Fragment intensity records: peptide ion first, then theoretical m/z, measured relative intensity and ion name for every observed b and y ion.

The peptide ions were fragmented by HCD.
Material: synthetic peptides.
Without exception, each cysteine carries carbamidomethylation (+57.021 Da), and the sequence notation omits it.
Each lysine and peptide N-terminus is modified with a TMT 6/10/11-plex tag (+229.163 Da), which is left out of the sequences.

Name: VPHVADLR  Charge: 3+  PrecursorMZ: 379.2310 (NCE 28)
175.119	6 = y1
282.179	100 = b3 2+
287.171	2 = y5 2+
288.203	89 = y2
329.239	39 = b1
331.713	12 = b4 2+
367.232	5 = b5 2+
403.230	6 = y3
404.227	4 = y7 2+
424.745	23 = b6 2+
426.291	17 = b2
474.267	23 = y4
563.350	16 = b3
573.336	17 = y5
710.394	1 = y6

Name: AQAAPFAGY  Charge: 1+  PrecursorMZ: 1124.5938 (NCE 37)
182.081	2 = y1
239.103	3 = y2
301.207	35 = b1
310.140	1 = y3
429.266	100 = b2
457.208	1 = y4
500.303	98 = b3
554.261	4 = y5
571.340	46 = b4
668.393	5 = b5
815.461	7 = b6
886.498	2 = b7

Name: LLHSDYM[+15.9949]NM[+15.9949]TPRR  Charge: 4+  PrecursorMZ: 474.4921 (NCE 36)
175.119	19 = y1
214.640	9 = y3 2+
265.164	2 = y4 2+
297.202	22 = b3 2+
340.718	10 = b4 2+
343.254	48 = b1
395.703	3 = y6 2+
398.232	30 = b5 2+
428.273	6 = y3
456.338	100 = b2
469.221	1 = y7 2+
479.763	6 = b6 2+
529.320	2 = y4
550.752	3 = y8 2+
553.281	5 = b7 2+
593.397	7 = b3
608.266	2 = y9 2+
610.303	2 = b8 2+
651.782	3 = y10 2+
795.456	3 = b5

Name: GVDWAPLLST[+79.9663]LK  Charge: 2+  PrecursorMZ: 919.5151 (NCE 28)
376.276	74 = y1
489.360	88 = y2
501.287	100 = b3
687.366	27 = b4
758.403	78 = b5
968.540	11 = b7
1080.627	34 = y7
1081.624	26 = b8
1151.664	13 = y8
1337.743	25 = y9

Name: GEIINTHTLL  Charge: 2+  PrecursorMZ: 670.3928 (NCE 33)
132.102	1 = y1
245.186	3 = y2
416.234	5 = b2
483.293	6 = y4
497.780	47 = b7 2+
529.318	10 = b3
548.303	100 = b8 2+
584.340	2 = y5
604.845	23 = b9 2+
642.402	16 = b4
756.445	26 = b5
857.493	43 = b6
994.552	4 = b7

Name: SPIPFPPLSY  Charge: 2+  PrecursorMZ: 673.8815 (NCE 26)
182.081	2 = y1
269.113	6 = y2
317.202	2 = b1
479.250	4 = y4
527.339	21 = b3
576.303	57 = y5
624.392	1 = b4
771.460	100 = b5
820.424	5 = y7
868.513	2 = b6
1078.650	7 = b8

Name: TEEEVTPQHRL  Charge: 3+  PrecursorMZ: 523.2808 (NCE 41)
288.203	4 = y2
325.690	7 = y5 2+
331.218	5 = b1
425.262	15 = y3
460.260	22 = b2
553.320	14 = y4
589.303	52 = b3
650.373	63 = y5
718.346	100 = b4
751.421	14 = y6
817.414	16 = b5

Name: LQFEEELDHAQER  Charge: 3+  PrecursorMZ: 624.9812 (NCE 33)
175.119	33 = y1
304.162	10 = y2
320.662	100 = y5 2+
343.254	20 = b1
378.175	31 = y6 2+
432.220	30 = y3
434.717	28 = y7 2+
471.313	65 = b2
499.239	15 = y8 2+
503.257	87 = y4
563.760	10 = y9 2+
618.381	48 = b3
628.281	2 = y10 2+
640.316	71 = y5
685.843	13 = b9 2+
701.815	2 = y11 2+
721.362	6 = b10 2+
747.424	43 = b4
755.343	49 = y6
765.845	2 = y12 2+
785.391	5 = b11 2+
849.912	6 = b12 2+
868.427	19 = y7
876.466	35 = b5
997.470	9 = y8
1005.509	36 = b6
1118.593	5 = b7
1126.512	7 = y9
1233.620	21 = b8
1255.555	2 = y10
1402.623	1 = y11

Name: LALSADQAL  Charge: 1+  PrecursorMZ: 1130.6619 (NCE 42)
132.102	2 = y1
343.254	100 = b1
414.291	91 = b2
527.375	30 = b3
614.407	18 = b4
685.445	3 = b5
800.472	16 = b6
928.530	1 = b7

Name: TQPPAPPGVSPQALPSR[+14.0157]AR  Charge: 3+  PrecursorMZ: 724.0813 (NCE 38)
175.119	5 = y1
246.156	1 = y2
300.682	2 = y5 2+
331.218	9 = b1
459.276	29 = b2
505.299	10 = y9 2+
548.815	6 = y10 2+
556.329	2 = b3
600.358	4 = y5
675.386	4 = y13 2+
713.442	2 = y6
723.912	16 = y14 2+
724.419	100 = b5
759.431	2 = y15 2+
784.479	1 = y7
807.957	5 = y16 2+
856.484	17 = y17 2+
920.513	1 = y18 2+
975.546	2 = b8
1074.615	2 = b9
1096.622	2 = y10
1161.646	2 = b10
1349.765	2 = y13

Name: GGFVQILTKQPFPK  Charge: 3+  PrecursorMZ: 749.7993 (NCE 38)
237.168	2 = y2 2+
287.192	6 = b1
344.213	7 = b2
376.276	11 = y1
473.328	100 = y2
491.282	19 = b3
590.350	16 = b4
601.887	7 = y6 2+
620.397	8 = y3
652.411	9 = y7 2+
701.945	27 = b9 2+
708.953	7 = y8 2+
717.450	49 = y4
718.409	30 = b5
765.495	6 = y9 2+
765.974	47 = b10 2+
814.500	2 = b11 2+
829.524	5 = y10 2+
831.493	13 = b6
845.508	3 = y5
879.058	2 = y11 2+
888.035	9 = b12 2+
944.577	9 = b7
1045.624	26 = b8
1202.766	1 = y6
1303.814	2 = y7